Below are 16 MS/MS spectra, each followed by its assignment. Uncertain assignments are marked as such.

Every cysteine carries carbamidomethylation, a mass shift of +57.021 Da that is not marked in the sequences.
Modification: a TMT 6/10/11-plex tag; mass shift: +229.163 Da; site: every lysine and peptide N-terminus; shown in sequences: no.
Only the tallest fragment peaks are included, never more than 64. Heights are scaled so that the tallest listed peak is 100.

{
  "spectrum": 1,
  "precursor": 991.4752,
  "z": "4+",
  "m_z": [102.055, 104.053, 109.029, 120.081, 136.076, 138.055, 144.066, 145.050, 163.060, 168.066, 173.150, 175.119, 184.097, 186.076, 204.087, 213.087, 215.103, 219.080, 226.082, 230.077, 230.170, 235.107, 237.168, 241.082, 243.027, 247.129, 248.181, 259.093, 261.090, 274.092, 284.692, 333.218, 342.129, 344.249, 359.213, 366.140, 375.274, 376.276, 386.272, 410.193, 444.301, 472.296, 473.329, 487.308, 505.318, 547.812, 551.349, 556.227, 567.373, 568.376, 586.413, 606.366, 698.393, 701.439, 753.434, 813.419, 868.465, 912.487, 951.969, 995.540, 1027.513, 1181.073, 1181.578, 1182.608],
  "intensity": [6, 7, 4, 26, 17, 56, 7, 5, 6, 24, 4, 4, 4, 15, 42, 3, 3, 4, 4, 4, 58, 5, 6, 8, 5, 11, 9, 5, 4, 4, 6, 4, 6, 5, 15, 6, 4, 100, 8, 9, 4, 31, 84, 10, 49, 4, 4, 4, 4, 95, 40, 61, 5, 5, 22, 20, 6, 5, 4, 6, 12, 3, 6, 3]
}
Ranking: no confident match

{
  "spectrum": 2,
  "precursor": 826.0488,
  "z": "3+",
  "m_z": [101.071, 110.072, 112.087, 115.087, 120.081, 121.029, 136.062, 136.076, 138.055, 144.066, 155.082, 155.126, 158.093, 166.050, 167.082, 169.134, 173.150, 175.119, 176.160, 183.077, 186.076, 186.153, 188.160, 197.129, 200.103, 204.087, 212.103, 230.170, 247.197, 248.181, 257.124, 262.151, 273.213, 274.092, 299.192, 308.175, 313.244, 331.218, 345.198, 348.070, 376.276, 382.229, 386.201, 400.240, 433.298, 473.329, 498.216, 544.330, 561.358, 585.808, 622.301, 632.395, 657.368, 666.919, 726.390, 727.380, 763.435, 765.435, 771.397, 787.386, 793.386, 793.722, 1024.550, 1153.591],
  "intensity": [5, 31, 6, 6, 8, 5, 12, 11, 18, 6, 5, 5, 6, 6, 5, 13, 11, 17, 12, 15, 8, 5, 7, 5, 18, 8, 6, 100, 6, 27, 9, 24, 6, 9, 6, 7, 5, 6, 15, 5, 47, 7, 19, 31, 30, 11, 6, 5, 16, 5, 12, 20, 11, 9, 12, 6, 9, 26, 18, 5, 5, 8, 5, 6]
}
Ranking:
* DGGRSS[+79.9663]PGGQDEGGFMAQGK, strong, 85%
* DGGRS[+79.9663]SPGGQDEGGFMAQGK, very weak, 10%
Modified residues: phosphorylation on S6
Protein match: Paxillin (PXN, P49023)
Fragment matches (best match): 230.17 whole tag, 376.28 y1, 433.30 y2, 632.40 y4, 386.20 b6-H3PO4++, 771.40 b6-H3PO4, 561.36 y3, 345.20 b1, 763.44 y5, 257.12 internal AQG, 793.72 parent-H3PO4+++ M+1, 120.08 F immonium, 308.18 b4++, 112.09 R-NH3 immonium, 1153.59 y9, 212.10 internal PGG, 101.07 Q immonium, 1024.55 y8, 544.33 y3-NH3, 793.39 parent-H3PO4+++

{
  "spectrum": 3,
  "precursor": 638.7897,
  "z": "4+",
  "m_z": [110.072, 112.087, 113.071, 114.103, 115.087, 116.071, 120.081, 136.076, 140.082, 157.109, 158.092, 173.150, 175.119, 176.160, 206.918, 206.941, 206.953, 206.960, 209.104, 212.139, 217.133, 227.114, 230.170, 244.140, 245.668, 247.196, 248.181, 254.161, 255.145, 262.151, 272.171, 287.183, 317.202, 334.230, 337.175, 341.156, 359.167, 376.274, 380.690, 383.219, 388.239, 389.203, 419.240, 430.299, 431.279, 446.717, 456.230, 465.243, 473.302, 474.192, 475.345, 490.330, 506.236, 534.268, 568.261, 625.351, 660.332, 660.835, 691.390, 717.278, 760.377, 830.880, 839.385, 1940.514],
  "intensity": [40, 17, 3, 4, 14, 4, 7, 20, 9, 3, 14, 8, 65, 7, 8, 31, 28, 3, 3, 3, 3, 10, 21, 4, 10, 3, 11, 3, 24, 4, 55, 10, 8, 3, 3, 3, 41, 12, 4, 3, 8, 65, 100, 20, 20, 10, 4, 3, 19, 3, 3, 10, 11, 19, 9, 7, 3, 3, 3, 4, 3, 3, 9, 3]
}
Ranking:
* SRS[+79.9663]RDDLYDQDDSRDFPR, very strong, 98%
Modified residues: phosphorylation on S3
Protein match: Lipolysis-stimulated lipoprotein receptor (LSR, Q86X29)
Fragment matches: 419.24 y3, 389.20 y6++, 175.12 y1, 272.17 y2, 359.17 internal DSR, 255.15 y2-NH3, 230.17 whole tag, 136.08 Y immonium, 534.27 y4, 473.30 b2, 112.09 R-NH3 immonium, 158.09 y1-NH3, 506.24 internal SRDF, 446.72 y7++, 568.26 y9++, 839.39 b12-H3PO4++, 317.20 b1, 120.08 F immonium, 244.14 internal SR, 380.69 y6-NH3++, 660.84 b9-H3PO4++ M+1, 660.33 b9-H3PO4++, 474.19 internal DDSR, 760.38 y6-NH3, 157.11 y1-H2O, 254.16 y2-H2O, 341.16 internal DSR-H2O, 337.18 y5-NH3++

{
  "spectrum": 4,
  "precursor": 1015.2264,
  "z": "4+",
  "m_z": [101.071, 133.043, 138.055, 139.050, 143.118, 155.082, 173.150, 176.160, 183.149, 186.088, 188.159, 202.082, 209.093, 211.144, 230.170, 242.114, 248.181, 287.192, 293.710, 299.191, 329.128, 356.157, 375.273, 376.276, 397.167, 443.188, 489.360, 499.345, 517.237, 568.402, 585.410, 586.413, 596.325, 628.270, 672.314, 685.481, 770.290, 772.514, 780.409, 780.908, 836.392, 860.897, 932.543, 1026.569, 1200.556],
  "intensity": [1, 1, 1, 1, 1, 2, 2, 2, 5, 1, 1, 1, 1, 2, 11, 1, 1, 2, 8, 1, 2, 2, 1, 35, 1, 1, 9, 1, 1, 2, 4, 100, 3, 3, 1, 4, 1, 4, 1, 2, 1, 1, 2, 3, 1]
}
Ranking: no peptide assigned

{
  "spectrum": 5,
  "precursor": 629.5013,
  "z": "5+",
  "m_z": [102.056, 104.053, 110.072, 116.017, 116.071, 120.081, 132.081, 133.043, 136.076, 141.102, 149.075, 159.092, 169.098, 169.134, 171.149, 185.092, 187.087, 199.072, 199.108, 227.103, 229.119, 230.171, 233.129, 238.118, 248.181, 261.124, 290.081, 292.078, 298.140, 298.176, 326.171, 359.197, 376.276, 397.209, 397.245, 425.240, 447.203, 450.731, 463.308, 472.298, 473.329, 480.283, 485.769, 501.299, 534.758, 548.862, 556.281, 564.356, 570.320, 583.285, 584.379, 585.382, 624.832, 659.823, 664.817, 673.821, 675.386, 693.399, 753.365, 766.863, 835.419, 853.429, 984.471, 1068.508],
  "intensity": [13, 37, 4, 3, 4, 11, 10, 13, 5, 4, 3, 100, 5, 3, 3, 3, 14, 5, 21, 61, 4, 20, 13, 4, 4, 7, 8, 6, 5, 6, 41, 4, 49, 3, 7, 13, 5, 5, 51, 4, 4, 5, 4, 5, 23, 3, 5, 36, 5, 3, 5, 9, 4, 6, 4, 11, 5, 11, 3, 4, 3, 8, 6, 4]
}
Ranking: none found

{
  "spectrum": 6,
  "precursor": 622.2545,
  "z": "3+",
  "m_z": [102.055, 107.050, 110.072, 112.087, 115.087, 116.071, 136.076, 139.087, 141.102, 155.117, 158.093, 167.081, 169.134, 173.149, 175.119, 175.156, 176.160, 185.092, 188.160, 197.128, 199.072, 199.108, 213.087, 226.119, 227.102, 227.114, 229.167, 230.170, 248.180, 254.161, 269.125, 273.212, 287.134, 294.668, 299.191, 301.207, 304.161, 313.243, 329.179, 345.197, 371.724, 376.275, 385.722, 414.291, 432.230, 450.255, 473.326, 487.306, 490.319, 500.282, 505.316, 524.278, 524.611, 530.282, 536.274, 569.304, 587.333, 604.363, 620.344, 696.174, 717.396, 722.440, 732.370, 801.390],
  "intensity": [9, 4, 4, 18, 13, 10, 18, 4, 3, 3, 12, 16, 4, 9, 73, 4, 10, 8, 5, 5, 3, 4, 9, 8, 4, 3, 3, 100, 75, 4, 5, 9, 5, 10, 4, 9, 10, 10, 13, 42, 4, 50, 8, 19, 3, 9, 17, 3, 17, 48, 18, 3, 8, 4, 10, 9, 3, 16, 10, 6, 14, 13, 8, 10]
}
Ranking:
* DSRS[+79.9663]LS[+79.9663]YS[+79.9663]PVER, strong, 90%
* DSRS[+79.9663]LSY[+79.9663]S[+79.9663]PVER, very weak, 5%
Modified residues: phosphorylation on S4, phosphorylation on S6 and phosphorylation on S8
Protein match: Serine/arginine repetitive matrix protein 2 (SRRM2, Q9UQ35)
Fragment matches (best match): 230.17 whole tag, 175.12 y1, 500.28 y4, 345.20 b1, 112.09 R-NH3 immonium, 136.08 Y immonium, 329.18 b4-H3PO4++, 158.09 y1-NH3, 294.67 b3++, 304.16 y2, 102.06 E immonium, 569.30 y5-H3PO4, 732.37 y6-H3PO4, 385.72 b5-H3PO4++, 287.13 y2-NH3, 432.23 b2

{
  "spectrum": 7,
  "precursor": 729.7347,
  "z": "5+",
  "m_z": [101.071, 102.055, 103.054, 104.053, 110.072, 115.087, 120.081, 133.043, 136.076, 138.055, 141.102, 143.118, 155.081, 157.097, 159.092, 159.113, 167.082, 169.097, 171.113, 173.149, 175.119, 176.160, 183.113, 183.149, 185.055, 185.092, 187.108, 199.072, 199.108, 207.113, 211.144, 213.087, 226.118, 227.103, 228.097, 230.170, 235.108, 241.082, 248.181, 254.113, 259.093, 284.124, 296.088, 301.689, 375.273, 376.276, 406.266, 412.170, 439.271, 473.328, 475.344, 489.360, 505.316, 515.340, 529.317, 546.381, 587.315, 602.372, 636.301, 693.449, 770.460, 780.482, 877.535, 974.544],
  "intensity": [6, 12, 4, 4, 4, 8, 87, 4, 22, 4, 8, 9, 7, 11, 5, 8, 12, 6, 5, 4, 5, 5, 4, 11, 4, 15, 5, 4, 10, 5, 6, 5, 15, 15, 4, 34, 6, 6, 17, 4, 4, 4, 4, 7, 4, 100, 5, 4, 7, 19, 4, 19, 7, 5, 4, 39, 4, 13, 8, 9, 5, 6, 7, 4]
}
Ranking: no peptide assigned

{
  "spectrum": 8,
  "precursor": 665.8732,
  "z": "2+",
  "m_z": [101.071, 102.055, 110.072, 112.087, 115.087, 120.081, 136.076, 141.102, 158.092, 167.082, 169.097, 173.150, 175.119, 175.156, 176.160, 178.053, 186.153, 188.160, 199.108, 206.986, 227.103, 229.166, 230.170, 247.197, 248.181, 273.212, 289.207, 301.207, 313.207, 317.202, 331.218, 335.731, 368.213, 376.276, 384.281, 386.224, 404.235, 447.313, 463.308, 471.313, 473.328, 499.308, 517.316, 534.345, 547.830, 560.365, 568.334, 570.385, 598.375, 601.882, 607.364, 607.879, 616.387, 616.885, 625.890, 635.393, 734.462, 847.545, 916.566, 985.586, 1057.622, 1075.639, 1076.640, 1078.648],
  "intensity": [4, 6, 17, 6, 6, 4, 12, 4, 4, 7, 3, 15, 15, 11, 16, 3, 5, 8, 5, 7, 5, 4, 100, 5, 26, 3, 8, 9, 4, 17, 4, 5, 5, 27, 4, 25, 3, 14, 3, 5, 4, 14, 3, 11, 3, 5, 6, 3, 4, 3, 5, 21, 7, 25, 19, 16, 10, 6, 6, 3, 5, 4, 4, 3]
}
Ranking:
* SVT[+79.9663]VTSAK, very strong, 98%
Modified residues: phosphorylation on T3
Protein match: Regulatory solute carrier protein family 1 member 1 (RSC1A1, Q92681)
Fragment matches: 230.17 whole tag, 376.28 y1, 616.89 parent-H3PO4++, 317.20 b1, 635.39 y4, 499.31 b3-H3PO4, 447.31 y2, 534.35 y3, 734.46 y5, 289.21 a1, 916.57 y7-H3PO4, 598.38 b4-H3PO4, 517.32 y3-NH3

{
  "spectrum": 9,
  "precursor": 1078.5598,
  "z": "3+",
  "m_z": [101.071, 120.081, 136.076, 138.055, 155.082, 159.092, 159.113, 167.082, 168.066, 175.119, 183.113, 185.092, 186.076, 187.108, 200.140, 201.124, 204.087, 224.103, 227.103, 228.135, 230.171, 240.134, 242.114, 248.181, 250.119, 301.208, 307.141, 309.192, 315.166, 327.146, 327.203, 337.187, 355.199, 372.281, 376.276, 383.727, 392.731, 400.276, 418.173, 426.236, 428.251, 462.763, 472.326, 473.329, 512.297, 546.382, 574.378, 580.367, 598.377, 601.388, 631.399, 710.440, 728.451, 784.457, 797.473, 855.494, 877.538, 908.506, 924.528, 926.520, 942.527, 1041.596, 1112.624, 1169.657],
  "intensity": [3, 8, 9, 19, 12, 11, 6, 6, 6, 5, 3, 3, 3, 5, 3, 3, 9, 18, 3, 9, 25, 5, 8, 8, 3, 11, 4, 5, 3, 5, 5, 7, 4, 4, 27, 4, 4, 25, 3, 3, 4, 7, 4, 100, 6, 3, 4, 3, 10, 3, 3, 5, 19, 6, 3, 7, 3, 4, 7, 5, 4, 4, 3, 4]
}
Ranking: unknown

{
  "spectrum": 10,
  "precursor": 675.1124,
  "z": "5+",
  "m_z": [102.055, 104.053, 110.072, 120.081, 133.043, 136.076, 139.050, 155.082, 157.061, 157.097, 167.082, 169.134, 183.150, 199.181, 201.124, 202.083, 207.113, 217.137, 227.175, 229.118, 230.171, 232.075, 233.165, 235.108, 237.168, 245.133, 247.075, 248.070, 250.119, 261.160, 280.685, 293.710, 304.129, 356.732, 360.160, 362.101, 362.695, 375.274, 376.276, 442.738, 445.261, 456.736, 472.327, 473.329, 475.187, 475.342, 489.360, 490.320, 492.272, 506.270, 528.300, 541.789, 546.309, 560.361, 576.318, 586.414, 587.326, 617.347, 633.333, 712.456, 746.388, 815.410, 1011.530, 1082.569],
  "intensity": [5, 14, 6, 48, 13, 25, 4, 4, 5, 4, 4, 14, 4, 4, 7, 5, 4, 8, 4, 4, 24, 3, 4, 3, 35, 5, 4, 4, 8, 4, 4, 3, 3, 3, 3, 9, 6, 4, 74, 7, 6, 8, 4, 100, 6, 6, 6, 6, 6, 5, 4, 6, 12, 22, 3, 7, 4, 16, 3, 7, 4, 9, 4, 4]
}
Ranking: none found

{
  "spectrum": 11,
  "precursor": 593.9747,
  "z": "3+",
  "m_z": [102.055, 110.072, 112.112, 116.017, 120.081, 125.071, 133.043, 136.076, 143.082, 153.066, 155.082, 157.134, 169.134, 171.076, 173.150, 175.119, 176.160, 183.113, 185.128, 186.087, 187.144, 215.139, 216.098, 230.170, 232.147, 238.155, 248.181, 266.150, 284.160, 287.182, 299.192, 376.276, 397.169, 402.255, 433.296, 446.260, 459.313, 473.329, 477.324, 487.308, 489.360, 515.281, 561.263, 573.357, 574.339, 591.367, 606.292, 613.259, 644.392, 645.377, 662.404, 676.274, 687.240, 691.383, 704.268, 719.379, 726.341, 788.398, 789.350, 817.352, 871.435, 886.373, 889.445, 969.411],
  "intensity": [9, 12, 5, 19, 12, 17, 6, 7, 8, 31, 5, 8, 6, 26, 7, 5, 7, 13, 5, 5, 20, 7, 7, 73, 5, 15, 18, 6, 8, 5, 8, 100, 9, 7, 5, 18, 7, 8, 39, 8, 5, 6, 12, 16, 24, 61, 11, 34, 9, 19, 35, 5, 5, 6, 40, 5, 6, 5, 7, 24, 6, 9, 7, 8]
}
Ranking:
* S[+79.9663]FCISTLANTK, very strong, 99%
Modified residues: phosphorylation on S1
Protein match: Cell division cycle-associated protein 2 (CDCA2, Q69YH5)
Fragment matches: 376.28 y1, 230.17 whole tag, 591.37 y3, 704.27 b3, 477.32 y2, 662.40 y4, 574.34 y3-NH3, 817.35 b4, 187.14 internal TL-CO, 645.38 y4-NH3, 446.26 b2-H3PO4, 573.36 y3-H2O, 120.08 F immonium, 606.29 b3-H3PO4, 397.17 b1, 644.39 y4-H2O, 886.37 b5-H2O, 157.13 internal LA-CO, 215.14 internal TL, 459.31 y2-H2O, 789.35 a4, 216.10 internal NT, 133.04 C(cam) immonium, 186.09 internal AN, 719.38 b4-H3PO4, 287.18 y3-H2O++, 185.13 internal LA, 676.27 a3

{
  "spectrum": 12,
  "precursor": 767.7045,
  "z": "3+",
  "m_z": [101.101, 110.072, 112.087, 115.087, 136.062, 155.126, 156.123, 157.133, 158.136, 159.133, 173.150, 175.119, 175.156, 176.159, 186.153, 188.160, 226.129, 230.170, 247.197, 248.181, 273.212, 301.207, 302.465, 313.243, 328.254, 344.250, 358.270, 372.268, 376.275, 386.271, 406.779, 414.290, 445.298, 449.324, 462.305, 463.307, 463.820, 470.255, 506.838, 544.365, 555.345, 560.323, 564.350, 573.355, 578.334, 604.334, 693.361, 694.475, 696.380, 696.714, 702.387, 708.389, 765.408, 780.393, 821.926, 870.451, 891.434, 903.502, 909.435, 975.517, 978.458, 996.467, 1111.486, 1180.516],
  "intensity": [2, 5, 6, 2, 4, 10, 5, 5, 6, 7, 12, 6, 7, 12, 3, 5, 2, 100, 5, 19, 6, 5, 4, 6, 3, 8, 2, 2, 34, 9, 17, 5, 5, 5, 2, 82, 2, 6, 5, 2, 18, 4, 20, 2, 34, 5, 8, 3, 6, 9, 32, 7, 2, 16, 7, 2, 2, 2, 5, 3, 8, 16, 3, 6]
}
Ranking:
* RKS[+79.9663]LSDS[+79.9663]ESDDSK, moderate, 75%
* RKS[+79.9663]LS[+79.9663]DSESDDSK, very weak, 20%
Protein match: Chromobox protein homolog 3 (CBX3, Q13185)
Fragment matches (best match): 230.17 whole tag, 463.31 y2, 376.28 y1, 578.33 y3, 564.35 b6-H3PO4++, 406.78 b3-H3PO4++, 780.39 y5, 386.27 b1, 978.46 y7-H3PO4, 693.36 y4, 1180.52 y9-H3PO4, 112.09 R-NH3 immonium, 506.84 b5-H3PO4++, 604.33 b6-H2O++, 909.44 y6, 445.30 y2-H2O, 560.32 y3-H2O, 372.27 b2++, 358.27 y1-H2O

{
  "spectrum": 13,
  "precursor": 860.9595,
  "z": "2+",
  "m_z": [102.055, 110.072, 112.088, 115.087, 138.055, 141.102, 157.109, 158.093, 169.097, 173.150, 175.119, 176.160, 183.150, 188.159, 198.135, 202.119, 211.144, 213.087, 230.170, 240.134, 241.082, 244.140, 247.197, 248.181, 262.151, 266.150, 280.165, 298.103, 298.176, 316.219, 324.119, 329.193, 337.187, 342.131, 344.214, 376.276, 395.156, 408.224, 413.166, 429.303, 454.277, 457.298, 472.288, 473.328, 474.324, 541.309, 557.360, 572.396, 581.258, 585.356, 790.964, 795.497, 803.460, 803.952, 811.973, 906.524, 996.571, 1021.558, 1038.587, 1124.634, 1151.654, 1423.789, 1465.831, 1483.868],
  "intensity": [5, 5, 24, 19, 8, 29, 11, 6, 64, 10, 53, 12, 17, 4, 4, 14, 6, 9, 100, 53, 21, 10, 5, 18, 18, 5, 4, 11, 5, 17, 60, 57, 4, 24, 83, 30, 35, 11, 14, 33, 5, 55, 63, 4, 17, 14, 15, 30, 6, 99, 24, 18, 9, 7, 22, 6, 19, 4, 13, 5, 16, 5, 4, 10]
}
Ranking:
* NLQPLMRS[+79.9663]PISR, very strong, 98%
Modified residues: phosphorylation on S8
Protein match: E3 ubiquitin-protein ligase RBBP6 (RBBP6, Q7Z6E9)
Fragment matches: 230.17 whole tag, 585.36 b3, 344.21 b1, 472.29 y4, 457.30 b2, 175.12 y1, 429.30 a2, 112.09 R-NH3 immonium, 811.97 parent-H3PO4++, 795.50 b5, 262.15 y2, 316.22 a1, 1151.65 b8-H3PO4, 557.36 a3, 541.31 y5-H3PO4, 1038.59 y9-H3PO4, 157.11 y1-H2O, 244.14 y2-H2O, 158.09 y1-NH3, 454.28 y4-H2O, 298.18 internal PIS, 280.17 internal PIS-H2O

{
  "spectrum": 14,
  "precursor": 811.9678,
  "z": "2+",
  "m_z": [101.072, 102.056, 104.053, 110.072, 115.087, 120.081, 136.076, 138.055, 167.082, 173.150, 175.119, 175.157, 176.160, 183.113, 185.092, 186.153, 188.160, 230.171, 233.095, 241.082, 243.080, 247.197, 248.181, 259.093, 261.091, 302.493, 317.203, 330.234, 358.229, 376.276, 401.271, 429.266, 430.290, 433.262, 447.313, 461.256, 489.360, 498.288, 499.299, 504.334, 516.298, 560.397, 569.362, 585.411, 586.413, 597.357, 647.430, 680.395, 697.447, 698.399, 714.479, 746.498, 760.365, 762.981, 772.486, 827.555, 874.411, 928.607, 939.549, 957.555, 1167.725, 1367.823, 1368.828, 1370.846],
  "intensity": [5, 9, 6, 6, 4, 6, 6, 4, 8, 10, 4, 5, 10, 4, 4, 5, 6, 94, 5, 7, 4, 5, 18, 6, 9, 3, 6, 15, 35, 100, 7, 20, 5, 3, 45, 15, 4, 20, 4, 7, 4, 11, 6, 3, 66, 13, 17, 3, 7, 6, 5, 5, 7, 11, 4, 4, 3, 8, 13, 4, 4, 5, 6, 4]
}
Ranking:
* QAS[+79.9663]VTLQPLK, strong, 90%
* QASVT[+79.9663]LQPLK, very weak, 10%
Modified residues: phosphorylation on S3
Protein match: Ribonuclease P protein subunit p38 (RPP38, P78345)
Fragment matches (best match): 376.28 y1, 230.17 whole tag, 586.41 y3, 358.23 b1, 498.29 b3-H3PO4, 429.27 b2, 330.23 a1, 597.36 b4-H3PO4, 939.55 b7-H3PO4, 762.98 parent-H3PO4++, 928.61 y6, 697.45 y4-NH3, 401.27 a2, 698.40 b5-H3PO4, 101.07 Q immonium, 827.56 y5, 1167.73 y9-H3PO4, 489.36 y2, 499.30 b3-H3PO4 M+1

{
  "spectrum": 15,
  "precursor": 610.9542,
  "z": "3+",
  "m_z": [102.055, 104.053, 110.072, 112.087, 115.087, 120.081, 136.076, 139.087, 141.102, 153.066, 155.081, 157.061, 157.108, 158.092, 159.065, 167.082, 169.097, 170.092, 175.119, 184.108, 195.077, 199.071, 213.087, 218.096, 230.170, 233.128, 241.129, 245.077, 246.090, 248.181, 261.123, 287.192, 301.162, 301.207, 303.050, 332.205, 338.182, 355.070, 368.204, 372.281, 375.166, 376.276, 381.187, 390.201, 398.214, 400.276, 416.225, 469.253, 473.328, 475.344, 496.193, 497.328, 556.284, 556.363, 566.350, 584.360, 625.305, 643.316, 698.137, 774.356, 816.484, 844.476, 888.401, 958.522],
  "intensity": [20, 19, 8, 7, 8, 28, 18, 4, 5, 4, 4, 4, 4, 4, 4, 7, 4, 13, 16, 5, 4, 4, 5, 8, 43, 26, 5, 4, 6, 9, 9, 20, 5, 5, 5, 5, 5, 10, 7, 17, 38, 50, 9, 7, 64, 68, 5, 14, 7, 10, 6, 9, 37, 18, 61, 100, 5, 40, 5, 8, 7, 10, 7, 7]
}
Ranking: no peptide assigned

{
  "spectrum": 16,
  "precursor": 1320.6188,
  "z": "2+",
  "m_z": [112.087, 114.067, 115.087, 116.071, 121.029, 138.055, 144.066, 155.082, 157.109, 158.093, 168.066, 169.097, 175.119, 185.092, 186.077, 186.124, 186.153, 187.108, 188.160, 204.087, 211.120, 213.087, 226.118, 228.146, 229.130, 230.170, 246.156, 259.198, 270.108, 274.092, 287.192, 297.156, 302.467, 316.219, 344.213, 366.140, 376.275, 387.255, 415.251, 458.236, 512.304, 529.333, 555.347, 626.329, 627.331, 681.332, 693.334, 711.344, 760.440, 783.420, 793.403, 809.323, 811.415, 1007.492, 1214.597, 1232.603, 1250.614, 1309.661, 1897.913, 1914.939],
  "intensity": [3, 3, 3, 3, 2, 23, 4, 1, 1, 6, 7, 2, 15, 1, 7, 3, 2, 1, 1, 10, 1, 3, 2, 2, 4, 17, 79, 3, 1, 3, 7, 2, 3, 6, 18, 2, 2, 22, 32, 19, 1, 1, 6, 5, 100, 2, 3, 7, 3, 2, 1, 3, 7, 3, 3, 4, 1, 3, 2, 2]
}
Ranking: unknown

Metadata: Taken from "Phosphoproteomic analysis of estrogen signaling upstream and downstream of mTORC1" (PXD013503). Sample organism: Homo sapiens. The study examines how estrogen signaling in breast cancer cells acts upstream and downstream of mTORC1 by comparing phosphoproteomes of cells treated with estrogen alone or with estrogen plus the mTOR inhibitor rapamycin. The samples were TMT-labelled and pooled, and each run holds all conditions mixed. The spectra were recorded on Q Exactive.